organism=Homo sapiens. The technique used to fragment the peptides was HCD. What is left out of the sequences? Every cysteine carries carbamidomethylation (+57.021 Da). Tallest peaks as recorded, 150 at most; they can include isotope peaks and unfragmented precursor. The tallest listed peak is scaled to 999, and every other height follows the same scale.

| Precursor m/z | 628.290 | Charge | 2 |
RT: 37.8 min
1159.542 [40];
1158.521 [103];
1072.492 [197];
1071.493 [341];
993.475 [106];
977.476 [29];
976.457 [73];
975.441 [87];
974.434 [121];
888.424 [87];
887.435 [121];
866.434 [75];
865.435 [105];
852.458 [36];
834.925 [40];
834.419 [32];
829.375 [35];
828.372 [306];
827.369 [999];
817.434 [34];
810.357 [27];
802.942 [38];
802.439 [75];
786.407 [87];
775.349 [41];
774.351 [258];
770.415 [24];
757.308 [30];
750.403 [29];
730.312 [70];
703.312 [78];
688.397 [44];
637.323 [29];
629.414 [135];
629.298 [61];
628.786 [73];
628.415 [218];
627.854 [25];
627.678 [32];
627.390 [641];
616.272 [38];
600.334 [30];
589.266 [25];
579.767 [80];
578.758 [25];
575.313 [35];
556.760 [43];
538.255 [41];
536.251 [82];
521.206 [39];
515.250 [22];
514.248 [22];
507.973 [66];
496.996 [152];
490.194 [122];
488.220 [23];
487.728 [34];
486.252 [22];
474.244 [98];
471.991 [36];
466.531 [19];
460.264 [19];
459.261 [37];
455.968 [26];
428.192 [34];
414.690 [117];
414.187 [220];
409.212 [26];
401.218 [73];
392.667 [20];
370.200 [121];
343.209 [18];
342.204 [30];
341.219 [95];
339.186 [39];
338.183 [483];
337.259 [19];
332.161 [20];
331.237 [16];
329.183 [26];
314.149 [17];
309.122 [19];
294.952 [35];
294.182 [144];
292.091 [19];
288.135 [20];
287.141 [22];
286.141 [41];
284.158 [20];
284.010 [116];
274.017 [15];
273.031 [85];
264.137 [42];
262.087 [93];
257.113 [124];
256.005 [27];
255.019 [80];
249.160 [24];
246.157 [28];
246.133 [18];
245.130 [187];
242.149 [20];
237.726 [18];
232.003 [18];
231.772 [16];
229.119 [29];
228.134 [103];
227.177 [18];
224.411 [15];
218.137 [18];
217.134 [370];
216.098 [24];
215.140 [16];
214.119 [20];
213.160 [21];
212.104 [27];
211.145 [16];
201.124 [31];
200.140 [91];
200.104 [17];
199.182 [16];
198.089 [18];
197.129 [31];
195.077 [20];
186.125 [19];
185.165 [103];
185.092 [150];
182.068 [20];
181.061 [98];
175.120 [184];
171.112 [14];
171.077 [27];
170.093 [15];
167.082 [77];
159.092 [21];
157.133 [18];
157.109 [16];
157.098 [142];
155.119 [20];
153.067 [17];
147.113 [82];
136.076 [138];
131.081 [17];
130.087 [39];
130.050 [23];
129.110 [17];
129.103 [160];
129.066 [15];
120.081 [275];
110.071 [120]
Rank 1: PSPFPNYDYR
Estimated confidence: 90%
PTMs: none
Molecular formula: C59H78N14O17
Share of listed intensity explained: 45%
Cleavages seen: 8 of 9
Protein: Synaptotagmin-12 (SYT12, Q8IV01)
Order not fixed by the main ion series: Y7-D8
Matched peaks: immonium F (120.081), immonium Y (136.076), a2 (157.098), y1-H2O (157.109), b2-H2O (167.082), y1 (175.120), b2 (185.092), int(PN) (212.104), int(PF-CO) (217.134), int(PF-CO) iso1 (218.137), int(PF) (245.130), int(PF) iso1 (246.133), b3-H2O (264.137), int(SPF-H2O) (314.149), int(SPF) (332.161), y2 (338.183), y2 iso1 (339.186), y6²⁺ (414.187), y6²⁺ iso1 (414.690), y7²⁺ (487.728), int(PNYD) (490.194), y8²⁺ (536.251), y9²⁺ (579.767), y4 (616.272), y5 (730.312), y6 (827.369), y6 iso1 (828.372), y6 iso2 (829.375), y7 (974.434), y7 iso1 (975.441), y8 (1071.493), y8 iso1 (1072.492), y9 (1158.521)